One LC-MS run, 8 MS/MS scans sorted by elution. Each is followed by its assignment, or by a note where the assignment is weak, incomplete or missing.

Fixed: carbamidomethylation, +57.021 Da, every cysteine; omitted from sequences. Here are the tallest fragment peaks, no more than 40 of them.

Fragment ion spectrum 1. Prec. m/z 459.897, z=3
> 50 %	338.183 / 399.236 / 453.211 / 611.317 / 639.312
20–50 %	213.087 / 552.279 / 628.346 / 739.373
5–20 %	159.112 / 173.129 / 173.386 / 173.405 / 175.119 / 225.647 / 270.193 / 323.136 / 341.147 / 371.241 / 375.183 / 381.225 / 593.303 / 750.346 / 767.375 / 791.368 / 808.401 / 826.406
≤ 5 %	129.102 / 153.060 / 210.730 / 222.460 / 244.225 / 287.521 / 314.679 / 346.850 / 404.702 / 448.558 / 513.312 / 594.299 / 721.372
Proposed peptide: RIEPDQSVDYR, probability 0.99
Elemental formula: C58H92N18O21
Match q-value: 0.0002
Protein's organism: Ferrimicrobium acidiphilum
Interpreted peaks:
y1	175.119
int(PD)	213.087
b2	270.193
y2	338.183
int(PDQ)	341.147
a3	371.241
y6-H2O²⁺	375.183
b3-H2O	381.225
b3	399.236
b7-H2O²⁺	404.702
y3	453.211
y4	552.279
b5-H2O	593.303
b5	611.317
y5	639.312
b6	739.373
y6-NH3	750.346
y6	767.375
b7-H2O	808.401
b7	826.406

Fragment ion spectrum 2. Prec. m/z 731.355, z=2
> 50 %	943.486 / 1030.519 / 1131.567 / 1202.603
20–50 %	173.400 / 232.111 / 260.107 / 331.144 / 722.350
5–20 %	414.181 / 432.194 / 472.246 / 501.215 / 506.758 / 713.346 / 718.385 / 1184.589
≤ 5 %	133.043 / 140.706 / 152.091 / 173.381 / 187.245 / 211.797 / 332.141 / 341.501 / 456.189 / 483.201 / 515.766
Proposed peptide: CVATSPQTEELAR, probability 0.90
Elemental formula: C59H100N18O23S
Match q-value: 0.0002
Protein's organism: Ferrimicrobium acidiphilum
Interpreted peaks:
a1	133.043
a2	232.111
b2	260.107
b3	331.144
b4-H2O	414.181
b4	432.194
y8²⁺	472.246
b5-H2O	501.215
y9-H2O²⁺	506.758
y9²⁺	515.766
p-H2O²⁺	722.350
y8	943.486
y9	1030.519
y10	1131.567
y11-H2O	1184.589
y11	1202.603

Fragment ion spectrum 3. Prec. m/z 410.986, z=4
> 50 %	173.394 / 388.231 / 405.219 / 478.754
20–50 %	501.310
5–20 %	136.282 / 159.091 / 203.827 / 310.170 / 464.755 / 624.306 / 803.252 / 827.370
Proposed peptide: RSLSHLDFLAINVR, probability 0.90
Elemental formula: C73H121N23O20
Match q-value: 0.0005
Protein's organism: Ferrimicrobium acidiphilum
Interpreted peaks:
y3	388.231
b7²⁺	405.219
b8²⁺	478.754
y4	501.310

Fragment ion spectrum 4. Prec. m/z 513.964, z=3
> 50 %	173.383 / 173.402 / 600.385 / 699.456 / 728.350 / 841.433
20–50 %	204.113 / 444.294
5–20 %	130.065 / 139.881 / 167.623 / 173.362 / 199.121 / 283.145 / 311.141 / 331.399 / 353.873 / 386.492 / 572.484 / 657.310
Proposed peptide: RAQDWAIVGVVAVR, probability 0.90
Elemental formula: C69H114N22O18
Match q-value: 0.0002
Protein's organism: Ferrimicrobium acidiphilum
Interpreted peaks:
y4	444.294
y6	600.385
b5	657.310
y7	699.456
b6	728.350
b7	841.433

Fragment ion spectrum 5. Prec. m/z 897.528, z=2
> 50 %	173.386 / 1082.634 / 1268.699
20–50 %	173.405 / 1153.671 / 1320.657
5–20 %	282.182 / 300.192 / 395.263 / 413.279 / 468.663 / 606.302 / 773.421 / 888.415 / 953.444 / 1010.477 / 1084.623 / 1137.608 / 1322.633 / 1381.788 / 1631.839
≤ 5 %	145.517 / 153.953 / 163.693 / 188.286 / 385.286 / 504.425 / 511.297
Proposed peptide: LSVLLDAPVLTNAVNVR, probability 0.90
Elemental formula: C80H140N22O24
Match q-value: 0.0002
Protein's organism: Ferrimicrobium acidiphilum
Interpreted peaks:
b3-H2O	282.182
b3	300.192
b4-H2O	395.263
b4	413.279
y7	773.421
y10	1082.634
y11	1153.671
y12	1268.699
y13	1381.788

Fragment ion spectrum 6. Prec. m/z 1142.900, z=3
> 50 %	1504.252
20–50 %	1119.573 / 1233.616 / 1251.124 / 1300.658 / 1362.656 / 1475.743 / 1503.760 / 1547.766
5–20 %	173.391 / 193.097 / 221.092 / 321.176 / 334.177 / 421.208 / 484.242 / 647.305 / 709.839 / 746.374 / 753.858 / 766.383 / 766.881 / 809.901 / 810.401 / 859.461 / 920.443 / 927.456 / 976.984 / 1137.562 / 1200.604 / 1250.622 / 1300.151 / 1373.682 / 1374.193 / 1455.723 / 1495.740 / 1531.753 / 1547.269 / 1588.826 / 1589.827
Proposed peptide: GYLSPYFVTNPDRQEAILENPYIVYYSSK, probability 0.99
Elemental formula: C160H232N36O48
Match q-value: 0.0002
Protein's organism: Ferrimicrobium acidiphilum
Interpreted peaks:
a2	193.097
b2	221.092
y3	321.176
b3	334.177
b4	421.208
y4	484.242
y5	647.305
y6	746.374
y7	859.461
b8	927.456
y9	1119.573
y10	1233.616
y21²⁺	1250.622
y21²⁺ 13C	1251.124
y22²⁺	1300.151
y22²⁺ 13C	1300.658
y11	1362.656
y23²⁺	1373.682
y23²⁺ 13C	1374.193
y12	1475.743
y25²⁺	1503.760
y25²⁺ 13C	1504.252
y26²⁺	1547.269
y26²⁺ 13C	1547.766
y13	1588.826
y13 13C	1589.827

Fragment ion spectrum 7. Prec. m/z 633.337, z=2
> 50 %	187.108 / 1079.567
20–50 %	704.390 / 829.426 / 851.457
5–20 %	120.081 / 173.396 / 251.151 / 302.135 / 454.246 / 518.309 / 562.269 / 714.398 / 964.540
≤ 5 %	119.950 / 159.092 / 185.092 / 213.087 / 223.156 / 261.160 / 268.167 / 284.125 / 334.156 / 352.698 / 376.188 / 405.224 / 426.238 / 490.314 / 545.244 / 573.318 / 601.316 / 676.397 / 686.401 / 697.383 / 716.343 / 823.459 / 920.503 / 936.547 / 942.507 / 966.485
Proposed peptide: VSDIEVDVVYK, probability 0.80; or anything else, probability 0.20
Interpreted peaks:
b2	187.108
b3-H2O	284.125
b3	302.135
y6-H2O²⁺	352.698
y7	851.457
y8	964.540
y9	1079.567

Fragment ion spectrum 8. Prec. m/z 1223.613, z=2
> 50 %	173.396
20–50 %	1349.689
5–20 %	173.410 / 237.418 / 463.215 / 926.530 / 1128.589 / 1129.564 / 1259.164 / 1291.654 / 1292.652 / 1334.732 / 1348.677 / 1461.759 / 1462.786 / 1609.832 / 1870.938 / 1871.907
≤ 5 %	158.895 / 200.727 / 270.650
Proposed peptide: FDSLIFDFLGYSDPIEIEAVR, probability 0.90
Elemental formula: C115H168N24O35
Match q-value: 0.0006
Protein's organism: Ferrimicrobium acidiphilum
Interpreted peaks:
b4	463.215
y8	926.530
y10	1128.589
y11	1291.654
y11 13C	1292.652
y12	1348.677
y12 13C	1349.689
y13	1461.759
y16	1870.938

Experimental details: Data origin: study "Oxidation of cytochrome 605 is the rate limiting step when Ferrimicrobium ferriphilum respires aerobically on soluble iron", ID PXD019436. Sample organism: Ferrimicrobium acidiphilum DSM 19497. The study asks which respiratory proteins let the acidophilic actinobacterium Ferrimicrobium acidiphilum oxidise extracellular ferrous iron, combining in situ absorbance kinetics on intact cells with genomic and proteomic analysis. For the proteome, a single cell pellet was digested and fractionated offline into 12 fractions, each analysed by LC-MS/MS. For digestion, trypsin was used. Precursors were fragmented using HCD; instrument: Orbitrap Fusion.